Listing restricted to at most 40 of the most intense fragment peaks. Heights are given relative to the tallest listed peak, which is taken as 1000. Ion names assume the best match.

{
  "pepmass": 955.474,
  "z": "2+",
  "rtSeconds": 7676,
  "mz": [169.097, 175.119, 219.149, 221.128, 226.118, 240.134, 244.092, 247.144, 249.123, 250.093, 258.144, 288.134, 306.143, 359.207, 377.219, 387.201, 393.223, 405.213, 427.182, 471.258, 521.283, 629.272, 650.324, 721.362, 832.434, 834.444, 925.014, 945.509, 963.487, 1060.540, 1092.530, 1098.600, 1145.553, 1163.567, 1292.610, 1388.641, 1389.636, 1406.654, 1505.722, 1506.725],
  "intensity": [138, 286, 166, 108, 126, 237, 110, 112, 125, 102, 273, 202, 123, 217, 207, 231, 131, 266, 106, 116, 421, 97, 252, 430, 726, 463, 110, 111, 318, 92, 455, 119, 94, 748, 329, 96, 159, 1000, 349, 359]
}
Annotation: 175.119 -> y_1 | 393.223 -> y_3 | 521.283 -> y_5 | 650.324 -> y_6 | 721.362 -> y_7 | 834.444 -> y_8 | 963.487 -> y_9 | 1092.530 -> y_10 | 1163.567 -> y_11 | 1292.610 -> y_12 | 1406.654 -> y_13 | 1505.722 -> y_14 | 258.144 -> b_3 | 405.213 -> b_4 | 1145.553 -> y_11-H2O | 1388.641 -> y_13-H2O | 240.134 -> b_3-H2O | 387.201 -> b_4-H2O | 377.219 -> a_4 | 219.149 -> int FV-CO | 221.128 -> int TF-CO | 244.092 -> int NE | 247.144 -> int FV | 249.123 -> int TF | 288.134 -> int GTF-H2O | 306.143 -> int GTF | 1389.636 -> y_13-H2O isotope | 1506.725 -> y_14 isotope
Top candidate: VGTFVNEAEELAEGAAFR
Match confidence: strong
Molecular formula: C84H128N22O29
Calculated mass: 1908.9218 Da
Cleavages seen: 13 of 17
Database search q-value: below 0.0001
Protein match: Pyruvate kinase (pyk, Q5LMG3)
Taxon: Ruegeria pomeroyi
Residues whose order the peaks leave open: V1-T3, G14-A15, A16-F17

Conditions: Organisms in this study: Alteromonas macleodii and Ruegeria pomeroyi DSS-3. Recorded for this sample: strain: DSS-3; material: cells; medium: glucose + acetate. For digestion, trypsin was used. Acquisition was done on Orbitrap Fusion.